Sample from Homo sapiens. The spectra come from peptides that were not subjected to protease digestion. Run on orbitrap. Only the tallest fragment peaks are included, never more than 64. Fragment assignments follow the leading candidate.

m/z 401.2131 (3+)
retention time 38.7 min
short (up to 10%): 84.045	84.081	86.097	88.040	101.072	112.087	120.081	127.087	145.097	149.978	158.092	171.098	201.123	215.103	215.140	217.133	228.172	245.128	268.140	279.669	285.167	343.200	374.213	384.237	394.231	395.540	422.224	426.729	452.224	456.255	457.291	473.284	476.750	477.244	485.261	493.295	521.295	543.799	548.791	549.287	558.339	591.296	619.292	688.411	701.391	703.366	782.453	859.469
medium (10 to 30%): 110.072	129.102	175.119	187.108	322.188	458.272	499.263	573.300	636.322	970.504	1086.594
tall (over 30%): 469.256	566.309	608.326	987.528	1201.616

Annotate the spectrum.
84.045 is Q-NH3 immonium | 88.040 is a1+ | 101.072 is Q immonium | 110.072 is H immonium | 112.087 is R-NH3 immonium | 120.081 is F immonium | 158.092 is y1-NH3+ | 175.119 is y1+ | 187.108 is a2+ | 215.103 is b2+ | 217.133 is internal PF-CO | 245.128 is internal PF | 285.167 is internal QR | 322.188 is y2+ | 384.237 is internal VQR | 395.540 is parent-NH3+++ | 422.224 is internal QRH | 469.256 is y3+ | 499.263 is b4+ | 521.295 is internal VQRH | 543.799 is y8++ | 549.287 is y4-NH3+ | 566.309 is y4+ | 608.326 is a5+ | 619.292 is b5-NH3+ | 636.322 is b5+ | 703.366 is y5+ | 859.469 is y6+ | 970.504 is y7-NH3+ | 987.528 is y7+ | 1086.594 is y8+ | 1201.616 is parent+

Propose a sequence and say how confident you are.
DVQRHPFFR
Conf.: very high, 99%

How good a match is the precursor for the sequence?
The expected m/z is 401.2124, making the error +1.9 ppm.

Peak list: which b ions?
b2, b4 and b5.

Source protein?
Ribosomal protein S6 kinase beta-2 (RPS6KB2, Q9UBS0), residues 321 to 329.